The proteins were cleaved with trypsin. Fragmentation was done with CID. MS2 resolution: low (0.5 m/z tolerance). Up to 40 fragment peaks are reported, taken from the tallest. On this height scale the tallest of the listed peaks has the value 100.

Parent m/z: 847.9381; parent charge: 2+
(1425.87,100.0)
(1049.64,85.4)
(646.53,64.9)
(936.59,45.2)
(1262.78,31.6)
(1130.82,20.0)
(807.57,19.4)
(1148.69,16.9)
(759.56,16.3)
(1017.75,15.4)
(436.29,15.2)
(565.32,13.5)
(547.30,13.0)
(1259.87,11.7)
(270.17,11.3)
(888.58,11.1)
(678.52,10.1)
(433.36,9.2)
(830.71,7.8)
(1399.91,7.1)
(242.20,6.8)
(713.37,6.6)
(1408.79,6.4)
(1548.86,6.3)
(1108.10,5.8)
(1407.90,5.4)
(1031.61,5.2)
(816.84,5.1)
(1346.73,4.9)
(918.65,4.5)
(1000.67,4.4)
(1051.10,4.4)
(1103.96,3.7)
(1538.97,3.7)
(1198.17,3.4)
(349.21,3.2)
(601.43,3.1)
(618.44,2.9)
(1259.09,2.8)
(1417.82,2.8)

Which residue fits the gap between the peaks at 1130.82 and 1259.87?
Taking the difference yields 129.05, in agreement with glutamate (E), residue mass 129.04.

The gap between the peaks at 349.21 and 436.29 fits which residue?
Measured gap 87.08 versus residue mass 87.03: a match to serine (S).

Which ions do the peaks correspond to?
349.21 [y3 +AMK]; 436.29 [y4 +S]; 565.32 [y5 +E]; 678.52 [y6 +I]; 807.57 [y7 +E]; 936.59 [y8 +E]; 1049.64 [y9 +I]; 1148.69 [y10 +V]; 1262.78 [y11 +N]; 1425.87 [y12 +Y]; 713.37 [y12²⁺]; 1538.97 [y13 +I]; 270.17 [b2 +[Carbamidomethyl]-VI]; 433.36 [b3 +Y]; 547.30 [b4 +N]; 646.53 [b5 +V]; 759.56 [b6 +I]; 888.58 [b7 +E]; 1017.75 [b8 +E]; 1130.82 [b9 +I]; 1259.87 [b10 +E]; 1346.73 [b11 +S]; 1417.82 [b12 +A]; 1548.86 [b13 +M]; 918.65 [y8-H2O]; 1031.61 [y9-H2O]; 1407.90 [y12-H2O]; 1408.79 [y12-NH3]; 1000.67 [b8-NH3]; 1399.91 [b12-H2O]; 242.20 [a2]; 618.44 [a5]

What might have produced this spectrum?
[Carbamidomethyl]-VIYNVIEEIESAMK (prob. 85%)